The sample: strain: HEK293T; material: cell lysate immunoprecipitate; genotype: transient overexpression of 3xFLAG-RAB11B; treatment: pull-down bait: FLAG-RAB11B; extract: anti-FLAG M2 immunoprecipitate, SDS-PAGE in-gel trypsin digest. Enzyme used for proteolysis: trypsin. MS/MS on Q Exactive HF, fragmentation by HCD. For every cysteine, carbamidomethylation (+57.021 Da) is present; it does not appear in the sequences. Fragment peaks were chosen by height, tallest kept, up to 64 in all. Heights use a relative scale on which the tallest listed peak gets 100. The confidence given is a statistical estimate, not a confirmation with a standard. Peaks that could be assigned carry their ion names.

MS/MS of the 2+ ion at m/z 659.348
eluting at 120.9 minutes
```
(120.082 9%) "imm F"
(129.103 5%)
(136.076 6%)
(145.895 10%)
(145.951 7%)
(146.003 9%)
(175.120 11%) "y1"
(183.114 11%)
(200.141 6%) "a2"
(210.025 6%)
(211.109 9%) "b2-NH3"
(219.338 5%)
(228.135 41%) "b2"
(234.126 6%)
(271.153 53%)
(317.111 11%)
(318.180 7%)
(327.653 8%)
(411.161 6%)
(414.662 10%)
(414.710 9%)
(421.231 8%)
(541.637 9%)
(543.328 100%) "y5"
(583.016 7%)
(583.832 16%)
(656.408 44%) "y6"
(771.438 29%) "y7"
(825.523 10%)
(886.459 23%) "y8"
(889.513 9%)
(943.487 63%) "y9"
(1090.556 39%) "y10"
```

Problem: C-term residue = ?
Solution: Residue: arginine (R).

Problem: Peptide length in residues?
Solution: 12 residues in total.

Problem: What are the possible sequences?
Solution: LNFGDDIPSALR
Confidence: near certain, 99%

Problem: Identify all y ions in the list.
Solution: y1, y5, y6, y7, y8, y9 and y10.

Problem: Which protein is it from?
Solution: E3 ubiquitin-protein ligase CHIP (STUB1, Q9UNE7), residues 129 to 140.

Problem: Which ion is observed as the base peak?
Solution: m/z 543.328 is identified as y5, representing the last 5 residues (PSALR), charge 1+.

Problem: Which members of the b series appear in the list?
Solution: b2.